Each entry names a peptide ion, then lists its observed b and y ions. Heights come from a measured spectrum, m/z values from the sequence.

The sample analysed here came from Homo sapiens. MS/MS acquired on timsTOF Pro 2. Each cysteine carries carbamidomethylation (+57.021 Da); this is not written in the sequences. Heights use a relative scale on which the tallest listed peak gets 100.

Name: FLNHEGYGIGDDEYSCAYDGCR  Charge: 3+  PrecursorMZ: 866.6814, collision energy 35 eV
mz:261.1598 int:6 = b2,
mz:451.1682 int:88 = y7++,
mz:494.6842 int:100 = y8++,
mz:507.1980 int:50 = y4,
mz:512.2616 int:75 = b4,
mz:516.2509 int:75 = b9++,
mz:641.3042 int:55 = b5,
mz:659.7886 int:27 = b12++,
mz:670.2614 int:24 = y5,
mz:724.3099 int:75 = b13++,
mz:741.2985 int:51 = y6,
mz:784.2748 int:88 = y13++,
mz:840.8169 int:64 = y14++,
mz:861.3890 int:57 = b7,
mz:901.3291 int:50 = y7,
mz:918.4105 int:32 = b8,
mz:964.8914 int:95 = b17++,
mz:979.3700 int:84 = y17++,
mz:988.3611 int:34 = y8,
mz:1046.4231 int:64 = b18++,
mz:1112.4208 int:47 = y19++,
mz:1151.4244 int:60 = y9

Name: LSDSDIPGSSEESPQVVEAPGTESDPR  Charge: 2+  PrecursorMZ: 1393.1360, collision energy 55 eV
mz:518.2093 int:93 = b5,
mz:631.2933 int:100 = b6,
mz:704.3210 int:73 = y6,
mz:728.3461 int:97 = b7,
mz:785.3676 int:44 = b8,
mz:858.3952 int:55 = y8,
mz:929.4323 int:68 = y9,
mz:959.4316 int:86 = b10,
mz:1058.4749 int:38 = y10,
mz:1157.5433 int:72 = y11,
mz:1217.5168 int:57 = b12,
mz:1304.5488 int:47 = b13

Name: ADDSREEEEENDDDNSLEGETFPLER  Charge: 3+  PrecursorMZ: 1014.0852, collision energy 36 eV
mz:514.2984 int:93 = y4,
mz:639.3223 int:86 = y11++,
mz:661.3668 int:34 = y5,
mz:674.2740 int:40 = b6,
mz:762.4145 int:100 = y6,
mz:803.3166 int:45 = b7,
mz:825.2877 int:80 = b14++,
mz:882.3091 int:81 = b15++,
mz:891.4570 int:18 = y7,
mz:925.8252 int:41 = b16++,
mz:925.9056 int:57 = y16++,
mz:932.3592 int:35 = b8,
mz:948.4785 int:50 = y8,
mz:1046.8885 int:77 = b18++,
mz:1061.4017 int:37 = b9,
mz:1077.5211 int:78 = y9,
mz:1139.9205 int:34 = b20++,
mz:1190.4443 int:44 = b10,
mz:1190.6052 int:39 = y10,
mz:1263.9786 int:44 = b22++,
mz:1277.6372 int:35 = y11,
mz:1304.4873 int:5 = b11,
mz:1312.5050 int:71 = b23++,
mz:1326.5626 int:31 = y22++

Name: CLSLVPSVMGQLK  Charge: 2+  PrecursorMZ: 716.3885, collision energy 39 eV
mz:274.1220 int:65 = b2,
mz:388.2554 int:43 = y3,
mz:445.2769 int:30 = y4,
mz:573.3065 int:100 = b5,
mz:576.3174 int:17 = y5,
mz:762.4178 int:38 = y7,
mz:859.4706 int:37 = y8,
mz:958.5390 int:47 = y9,
mz:987.5002 int:13 = b9,
mz:1071.6230 int:58 = y10,
mz:1158.6552 int:60 = y11,
mz:1271.7391 int:20 = y12

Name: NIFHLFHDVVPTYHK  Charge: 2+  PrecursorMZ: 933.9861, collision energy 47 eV
mz:284.1717 int:95 = y2,
mz:447.2350 int:55 = y3,
mz:625.3456 int:32 = b5,
mz:645.3355 int:100 = y5,
mz:772.4141 int:43 = b6,
mz:909.4730 int:31 = b7,
mz:958.4993 int:63 = y8,
mz:1024.4999 int:53 = b8,
mz:1095.5582 int:39 = y9

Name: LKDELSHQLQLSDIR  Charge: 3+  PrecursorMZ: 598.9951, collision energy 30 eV
mz:476.2484 int:67 = b8++,
mz:490.2620 int:22 = y4,
mz:532.7904 int:80 = b9++,
mz:599.3399 int:100 = b5,
mz:731.4046 int:36 = y6,
mz:823.4308 int:54 = b7,
mz:841.4470 int:48 = y14++,
mz:972.5472 int:29 = y8,
mz:1192.6321 int:32 = b10

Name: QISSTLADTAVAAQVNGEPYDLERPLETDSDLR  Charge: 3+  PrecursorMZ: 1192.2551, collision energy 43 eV
mz:288.2030 int:60 = y2,
mz:816.4098 int:58 = b8,
mz:835.3792 int:56 = y7,
mz:909.9471 int:74 = y15++,
mz:917.4575 int:95 = b9,
mz:974.4683 int:100 = y16++,
mz:988.4946 int:32 = b10,
mz:1158.6001 int:50 = b12,
mz:1209.0826 int:59 = y21++,
mz:1244.6012 int:70 = y22++,
mz:1380.1777 int:58 = y25++

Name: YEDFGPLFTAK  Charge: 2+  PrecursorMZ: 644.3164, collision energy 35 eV
mz:408.1401 int:100 = b3,
mz:466.2660 int:87 = y4,
mz:579.3501 int:85 = y5,
mz:676.4028 int:46 = y6,
mz:733.4243 int:76 = y7,
mz:880.4927 int:83 = y8,
mz:969.4352 int:31 = b8,
mz:995.5197 int:55 = y9,
mz:1124.5623 int:33 = y10